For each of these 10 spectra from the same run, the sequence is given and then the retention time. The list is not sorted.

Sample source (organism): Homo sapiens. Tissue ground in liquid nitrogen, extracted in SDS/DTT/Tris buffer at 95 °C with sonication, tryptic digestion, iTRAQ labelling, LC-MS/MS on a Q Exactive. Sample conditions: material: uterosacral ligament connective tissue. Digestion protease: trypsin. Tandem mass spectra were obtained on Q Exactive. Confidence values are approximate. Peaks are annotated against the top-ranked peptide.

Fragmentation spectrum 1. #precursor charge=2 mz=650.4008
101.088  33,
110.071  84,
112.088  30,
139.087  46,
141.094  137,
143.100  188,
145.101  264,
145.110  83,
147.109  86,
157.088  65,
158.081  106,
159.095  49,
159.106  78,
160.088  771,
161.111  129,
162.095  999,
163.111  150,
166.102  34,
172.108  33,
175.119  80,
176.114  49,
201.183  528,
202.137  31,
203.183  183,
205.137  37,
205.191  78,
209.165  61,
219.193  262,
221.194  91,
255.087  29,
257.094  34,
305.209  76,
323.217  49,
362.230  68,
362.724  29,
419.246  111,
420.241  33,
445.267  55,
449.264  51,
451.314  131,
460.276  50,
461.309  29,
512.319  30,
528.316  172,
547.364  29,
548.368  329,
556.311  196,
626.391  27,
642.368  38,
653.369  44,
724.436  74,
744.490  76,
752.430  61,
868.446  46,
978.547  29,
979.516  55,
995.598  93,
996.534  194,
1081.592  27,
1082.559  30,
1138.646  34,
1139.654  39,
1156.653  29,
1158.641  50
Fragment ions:
451.314  y(1)
548.368  y(2)
744.490  y(4)
362.230  b(1)
419.246  b(2)
556.311  b(3)
653.369  b(4)
752.430  b(5)
528.316  a(3)
724.436  a(5)
110.071  imm(H)
305.209  whole tag
Candidate: (+304.21)-GGHPVPK(+304.21)
Posterior probability: 95%
Next best: nothing close
Elution time: 14.1 minutes

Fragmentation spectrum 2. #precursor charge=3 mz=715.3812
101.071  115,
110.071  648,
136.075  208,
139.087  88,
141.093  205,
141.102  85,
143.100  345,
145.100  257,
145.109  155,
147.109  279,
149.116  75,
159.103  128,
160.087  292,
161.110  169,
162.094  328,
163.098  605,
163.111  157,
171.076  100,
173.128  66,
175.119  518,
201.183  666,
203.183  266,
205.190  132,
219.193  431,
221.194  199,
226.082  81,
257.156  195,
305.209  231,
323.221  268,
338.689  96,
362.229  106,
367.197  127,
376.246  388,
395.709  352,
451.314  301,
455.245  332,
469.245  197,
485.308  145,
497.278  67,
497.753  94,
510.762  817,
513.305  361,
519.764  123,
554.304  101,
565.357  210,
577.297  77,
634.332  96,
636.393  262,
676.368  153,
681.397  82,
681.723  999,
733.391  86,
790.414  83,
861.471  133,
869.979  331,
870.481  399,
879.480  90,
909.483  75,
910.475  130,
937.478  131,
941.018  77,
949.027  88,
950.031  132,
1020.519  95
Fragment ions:
451.314  y(1)
565.357  y(2)
636.393  y(3)
879.480  y(5)
376.246  b(1)
513.305  b(2)
257.156  b(2) 2+
676.368  b(3)
338.689  b(3) 2+
733.391  b(4)
367.197  b(4) 2+
790.414  b(5)
395.709  b(5) 2+
937.478  b(6)
469.245  b(6) 2+
519.764  b(7) 2+
861.471  y(5)-H2O
1020.519  b(7)-H2O
510.762  b(7)-H2O 2+
485.308  a(2)
909.483  a(6)
101.071  imm(Q)
110.071  imm(H)
136.075  imm(Y)
305.209  whole tag
Candidate: (+304.21)-AHYGGFTVQNEANK(+304.21)
Posterior probability: 99%
Next best: nothing close
Elution time: 35.7 minutes

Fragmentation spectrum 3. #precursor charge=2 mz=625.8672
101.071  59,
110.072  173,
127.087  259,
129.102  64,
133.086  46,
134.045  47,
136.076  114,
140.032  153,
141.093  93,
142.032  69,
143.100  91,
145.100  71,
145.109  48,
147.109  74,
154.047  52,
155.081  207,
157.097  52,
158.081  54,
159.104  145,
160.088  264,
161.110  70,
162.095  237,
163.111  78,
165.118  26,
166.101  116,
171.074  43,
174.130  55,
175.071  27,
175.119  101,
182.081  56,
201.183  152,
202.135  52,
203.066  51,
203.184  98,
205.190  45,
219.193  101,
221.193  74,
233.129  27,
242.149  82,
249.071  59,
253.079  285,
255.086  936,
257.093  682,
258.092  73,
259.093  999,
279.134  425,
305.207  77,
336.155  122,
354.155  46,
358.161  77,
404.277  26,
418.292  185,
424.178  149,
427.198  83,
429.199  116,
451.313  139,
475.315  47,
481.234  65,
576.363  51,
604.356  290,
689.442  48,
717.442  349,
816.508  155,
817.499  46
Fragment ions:
182.081  y(1)
279.134  y(2)
336.155  y(3)
418.292  b(1)
475.315  b(2)
604.356  b(3)
717.442  b(4)
816.508  b(5)
576.363  a(3)
689.442  a(4)
136.076  imm(Y)
Candidate: (+304.21)-LGELVVGPY
Posterior probability: 99%
Next best: nothing close
Elution time: 96.2 minutes

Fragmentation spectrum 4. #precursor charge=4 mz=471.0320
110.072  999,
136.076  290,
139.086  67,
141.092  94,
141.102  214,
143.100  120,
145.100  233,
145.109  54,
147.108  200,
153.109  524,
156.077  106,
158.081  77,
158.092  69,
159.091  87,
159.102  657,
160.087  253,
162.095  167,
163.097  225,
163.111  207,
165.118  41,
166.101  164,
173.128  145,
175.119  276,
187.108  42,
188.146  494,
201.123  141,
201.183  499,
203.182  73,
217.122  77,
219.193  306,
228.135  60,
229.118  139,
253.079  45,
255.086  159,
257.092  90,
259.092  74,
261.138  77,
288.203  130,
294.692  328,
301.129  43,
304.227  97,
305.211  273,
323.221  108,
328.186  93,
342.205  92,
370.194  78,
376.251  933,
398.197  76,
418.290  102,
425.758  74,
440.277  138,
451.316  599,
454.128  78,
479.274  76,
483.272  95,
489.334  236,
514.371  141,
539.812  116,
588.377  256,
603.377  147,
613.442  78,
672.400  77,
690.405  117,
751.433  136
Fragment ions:
451.316  y(1)
588.377  y(2)
294.692  y(2) 2+
751.433  y(3)
425.758  y(4) 2+
483.272  y(5) 2+
539.812  y(6) 2+
376.251  b(1)
489.334  b(2)
603.377  b(3)
690.405  b(4)
672.400  b(4)-H2O
328.186  int. IDV
342.205  int. IID
110.072  imm(H)
136.076  imm(Y)
305.211  whole tag
Candidate: (+304.21)-ALNSIIDVYHK(+304.21)
Posterior probability: 99%
Next best: nothing close
Elution time: 59.9 minutes

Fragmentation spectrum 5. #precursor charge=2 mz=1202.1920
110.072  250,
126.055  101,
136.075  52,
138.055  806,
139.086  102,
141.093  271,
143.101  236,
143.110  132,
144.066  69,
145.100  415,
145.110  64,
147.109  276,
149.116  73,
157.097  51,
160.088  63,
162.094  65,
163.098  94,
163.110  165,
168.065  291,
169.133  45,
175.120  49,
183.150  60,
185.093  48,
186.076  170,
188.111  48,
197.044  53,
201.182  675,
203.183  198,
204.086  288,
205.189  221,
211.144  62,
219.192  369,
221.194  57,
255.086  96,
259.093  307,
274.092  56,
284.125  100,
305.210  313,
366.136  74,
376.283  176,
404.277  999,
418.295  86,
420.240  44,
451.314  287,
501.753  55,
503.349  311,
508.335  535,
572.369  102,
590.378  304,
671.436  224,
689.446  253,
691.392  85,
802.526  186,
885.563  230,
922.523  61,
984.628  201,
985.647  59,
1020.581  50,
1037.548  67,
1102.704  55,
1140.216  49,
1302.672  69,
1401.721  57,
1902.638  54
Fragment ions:
451.314  y(1)
508.335  y(2)
922.523  y(5)
1037.548  y(6)
1302.672  y(8)
1401.721  y(9)
404.277  b(1)
503.349  b(2)
590.378  b(3)
689.446  b(4)
802.526  b(5)
572.369  b(3)-H2O
671.436  b(4)-H2O
885.563  b(6)-H2O
984.628  b(7)-H2O
376.283  a(1)
110.072  imm(H)
305.210  whole tag
Candidate: (+304.21)-VVSVLTVVHQDWLN(+0.98)GK(+304.21)
Posterior probability: 98%
Next best: nothing close
Elution time: 83.9 minutes

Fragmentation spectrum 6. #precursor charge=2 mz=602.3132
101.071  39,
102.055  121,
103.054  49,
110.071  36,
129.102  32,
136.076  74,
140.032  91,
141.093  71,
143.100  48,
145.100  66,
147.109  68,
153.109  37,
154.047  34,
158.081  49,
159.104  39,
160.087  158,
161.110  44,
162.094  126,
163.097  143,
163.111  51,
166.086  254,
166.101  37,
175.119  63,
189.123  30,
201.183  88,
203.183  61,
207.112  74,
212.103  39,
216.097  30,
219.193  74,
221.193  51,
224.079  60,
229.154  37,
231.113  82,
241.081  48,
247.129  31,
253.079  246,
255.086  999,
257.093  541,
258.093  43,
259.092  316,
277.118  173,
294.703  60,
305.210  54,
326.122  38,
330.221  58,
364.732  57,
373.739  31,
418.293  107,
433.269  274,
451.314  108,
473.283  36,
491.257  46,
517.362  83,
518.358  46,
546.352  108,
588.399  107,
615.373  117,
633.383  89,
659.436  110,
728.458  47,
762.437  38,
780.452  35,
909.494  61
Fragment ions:
166.086  y(1)
433.269  b(1)
546.352  b(2)
633.383  b(3)
780.452  b(4)
909.494  b(5)
277.118  y(2)-H2O
615.373  b(3)-H2O
762.437  b(4)-H2O
518.358  a(2)
101.071  imm(Q)
102.055  imm(E)
305.210  whole tag
Candidate: (+304.21)-QLSFEEF
Posterior probability: 98%
Next best: nothing close
Elution time: 85.0 minutes

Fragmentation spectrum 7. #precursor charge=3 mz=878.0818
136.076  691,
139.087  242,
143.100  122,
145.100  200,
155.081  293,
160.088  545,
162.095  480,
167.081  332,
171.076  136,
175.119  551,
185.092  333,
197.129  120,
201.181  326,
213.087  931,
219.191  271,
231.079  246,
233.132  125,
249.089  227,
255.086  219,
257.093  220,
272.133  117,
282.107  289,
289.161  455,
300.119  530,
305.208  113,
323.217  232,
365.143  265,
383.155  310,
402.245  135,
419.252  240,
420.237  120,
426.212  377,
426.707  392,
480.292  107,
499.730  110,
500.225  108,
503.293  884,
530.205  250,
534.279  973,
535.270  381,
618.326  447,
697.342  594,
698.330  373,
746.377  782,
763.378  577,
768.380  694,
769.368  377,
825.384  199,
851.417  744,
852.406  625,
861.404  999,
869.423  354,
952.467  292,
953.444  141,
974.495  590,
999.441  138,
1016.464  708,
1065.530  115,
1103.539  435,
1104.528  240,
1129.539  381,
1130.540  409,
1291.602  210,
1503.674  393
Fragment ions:
175.119  y(1)
289.161  y(2)
402.245  y(3)
503.293  y(4)
618.326  y(5)
746.377  y(6)
861.404  y(7)
974.495  y(8)
1103.539  y(9)
1291.602  y(11)
1503.674  y(13)
419.252  b(1)
534.279  b(2)
697.342  b(3)
768.380  b(4)
869.423  b(5)
1016.464  b(6)
1129.539  b(7)
272.133  y(2)-NH3
851.417  b(5)-H2O
852.406  b(5)-NH3
952.467  b(6)-CH4SO
999.441  b(6)-NH3
185.092  int. PD-CO
213.087  int. PD
231.079  int. TM(+15.99)-H2O
249.089  int. TM(+15.99)
282.107  int. PDS-H2O
300.119  int. PDS
530.205  int. PDSTE
136.076  imm(Y)
1130.540  b(7) M+1
Candidate: (+304.21)-NDYATM(+15.99)LPDSTEIDQDTINR
Posterior probability: 99%
Next best: nothing close
Elution time: 68.2 minutes

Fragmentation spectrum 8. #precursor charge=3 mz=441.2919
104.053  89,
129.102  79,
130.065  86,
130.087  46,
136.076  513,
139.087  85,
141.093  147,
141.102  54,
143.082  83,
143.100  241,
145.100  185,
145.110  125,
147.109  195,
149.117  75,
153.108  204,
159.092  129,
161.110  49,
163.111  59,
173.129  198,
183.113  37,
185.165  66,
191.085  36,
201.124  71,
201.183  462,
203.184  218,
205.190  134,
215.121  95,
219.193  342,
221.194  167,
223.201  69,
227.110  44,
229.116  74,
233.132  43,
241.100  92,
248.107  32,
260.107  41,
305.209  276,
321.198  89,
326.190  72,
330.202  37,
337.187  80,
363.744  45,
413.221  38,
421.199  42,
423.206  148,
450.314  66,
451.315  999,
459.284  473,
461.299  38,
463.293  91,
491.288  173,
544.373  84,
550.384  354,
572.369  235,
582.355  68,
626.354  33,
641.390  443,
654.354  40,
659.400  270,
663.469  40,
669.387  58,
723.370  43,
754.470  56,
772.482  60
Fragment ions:
451.315  y(1)
550.384  y(2)
663.469  y(3)
459.284  b(2)
572.369  b(3)
659.400  b(4)
772.482  b(5)
641.390  b(4)-H2O
754.470  b(5)-H2O
544.373  a(3)
305.209  whole tag
Candidate: (+304.21)-PGLSLVK(+304.21)
Posterior probability: 98%
Next best: nothing close
Elution time: 38.6 minutes

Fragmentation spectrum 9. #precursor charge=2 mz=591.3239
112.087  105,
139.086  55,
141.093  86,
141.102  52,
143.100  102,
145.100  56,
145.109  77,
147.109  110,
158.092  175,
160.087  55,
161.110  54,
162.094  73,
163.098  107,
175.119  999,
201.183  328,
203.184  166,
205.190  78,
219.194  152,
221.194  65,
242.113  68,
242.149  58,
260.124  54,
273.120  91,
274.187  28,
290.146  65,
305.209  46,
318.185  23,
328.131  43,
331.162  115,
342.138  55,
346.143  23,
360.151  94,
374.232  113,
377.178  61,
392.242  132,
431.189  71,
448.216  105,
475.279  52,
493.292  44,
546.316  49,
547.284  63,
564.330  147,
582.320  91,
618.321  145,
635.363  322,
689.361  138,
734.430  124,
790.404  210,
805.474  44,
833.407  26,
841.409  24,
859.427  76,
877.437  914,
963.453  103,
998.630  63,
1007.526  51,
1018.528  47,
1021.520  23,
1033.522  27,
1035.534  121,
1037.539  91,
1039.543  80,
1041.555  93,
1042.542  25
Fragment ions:
175.119  y(1)
290.146  y(2)
377.178  y(3)
448.216  y(4)
547.284  y(5)
618.321  y(6)
689.361  y(7)
790.404  y(8)
392.242  b(1)
493.292  b(2)
564.330  b(3)
635.363  b(4)
734.430  b(5)
805.474  b(6)
1007.526  b(8)
158.092  y(1)-NH3
273.120  y(2)-NH3
360.151  y(3)-NH3
431.189  y(4)-NH3
475.279  b(2)-H2O
546.316  b(3)-H2O
582.320  prec-H2O 2+
242.149  int. AAV
112.087  imm(R-NH3)
Candidate: (+304.21)-STAAVASDR
Posterior probability: 99%
Next best: nothing close
Elution time: 12.8 minutes

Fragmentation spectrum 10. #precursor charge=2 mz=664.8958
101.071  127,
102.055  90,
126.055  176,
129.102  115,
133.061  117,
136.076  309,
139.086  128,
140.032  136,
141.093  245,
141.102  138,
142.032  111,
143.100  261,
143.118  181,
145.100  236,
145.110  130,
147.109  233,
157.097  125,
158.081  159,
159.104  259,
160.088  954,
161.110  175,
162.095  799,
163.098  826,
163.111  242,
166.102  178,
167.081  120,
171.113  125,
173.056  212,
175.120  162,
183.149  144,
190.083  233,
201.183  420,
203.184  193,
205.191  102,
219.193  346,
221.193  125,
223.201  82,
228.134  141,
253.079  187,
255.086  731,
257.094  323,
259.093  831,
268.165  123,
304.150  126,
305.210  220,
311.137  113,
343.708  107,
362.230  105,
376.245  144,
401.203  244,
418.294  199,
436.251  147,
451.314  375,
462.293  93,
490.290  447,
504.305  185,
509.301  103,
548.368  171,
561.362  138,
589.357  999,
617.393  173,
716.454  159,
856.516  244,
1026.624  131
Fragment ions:
133.061  y(1)
190.083  y(2)
362.230  b(1)
490.290  b(3)
589.357  b(4)
856.516  b(7)
1026.624  b(9)
173.056  y(2)-NH3
462.293  a(3)
561.362  a(4)
305.210  whole tag
Candidate: (+304.21)-GGAVPIGIGIGN
Posterior probability: 99%
Next best: nothing close
Elution time: 59.5 minutes